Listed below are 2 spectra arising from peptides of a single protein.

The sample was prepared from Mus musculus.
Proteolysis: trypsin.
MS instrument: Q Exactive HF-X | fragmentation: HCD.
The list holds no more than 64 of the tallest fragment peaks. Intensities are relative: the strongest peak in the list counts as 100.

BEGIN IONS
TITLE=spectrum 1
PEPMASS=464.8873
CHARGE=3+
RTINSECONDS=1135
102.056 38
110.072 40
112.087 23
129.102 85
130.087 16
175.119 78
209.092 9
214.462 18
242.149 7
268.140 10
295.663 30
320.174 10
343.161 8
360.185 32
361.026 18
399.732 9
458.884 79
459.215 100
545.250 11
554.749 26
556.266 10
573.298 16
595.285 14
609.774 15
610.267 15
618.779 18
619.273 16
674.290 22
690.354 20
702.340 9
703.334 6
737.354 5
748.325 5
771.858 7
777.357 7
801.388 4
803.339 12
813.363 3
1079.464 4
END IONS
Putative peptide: QREMEEQMRR (confident)
Ions assigned:
102.056  imm. E
112.087  imm. R-NH3
175.119  y1
268.140  b2-NH3
295.663  y4++
360.185  y5++
458.884  p-H2O+++
459.215  p-NH3+++
545.250  b4
554.749  y8++
573.298  y4-NH3
609.774  b9++
674.290  b5
702.340  y5-NH3
803.339  b6

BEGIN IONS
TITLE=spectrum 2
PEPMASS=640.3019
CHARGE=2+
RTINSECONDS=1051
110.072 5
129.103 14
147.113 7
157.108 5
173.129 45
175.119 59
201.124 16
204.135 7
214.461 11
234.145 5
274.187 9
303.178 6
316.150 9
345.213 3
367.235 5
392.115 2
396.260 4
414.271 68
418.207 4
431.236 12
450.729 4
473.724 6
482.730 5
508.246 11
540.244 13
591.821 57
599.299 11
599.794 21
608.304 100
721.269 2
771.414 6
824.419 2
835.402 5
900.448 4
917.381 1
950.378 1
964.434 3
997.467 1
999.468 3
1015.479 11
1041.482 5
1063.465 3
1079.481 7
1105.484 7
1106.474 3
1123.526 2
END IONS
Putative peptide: SLDEM(ox)EKQQR (confident)
Ions assigned:
157.108  y1-H2O
173.129  a2
175.119  y1
201.124  b2
303.178  y2
316.150  b3
392.115  int. DEM(ox)
418.207  y6++
431.236  y3
450.729  y7-CH4SO++
473.724  y7-H2O++
482.730  y7++
508.246  y8-CH4SO++
540.244  y8++
608.304  p-CH4SO++
721.269  b6
771.414  y6-CH4SO
835.402  y6
900.448  y7-CH4SO
1015.479  y8-CH4SO
1041.482  b9-CH4SO
1079.481  y8
1105.484  b9

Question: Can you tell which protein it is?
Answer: Splicing factor, proline- and glutamine-rich (Sfpq, Q8VIJ6).

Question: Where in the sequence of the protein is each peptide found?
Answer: SLDEMEKQQR (488-497), QREMEEQMRR (574-583).

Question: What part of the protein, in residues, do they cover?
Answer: Coverage: 20 of 699 residues, 3%.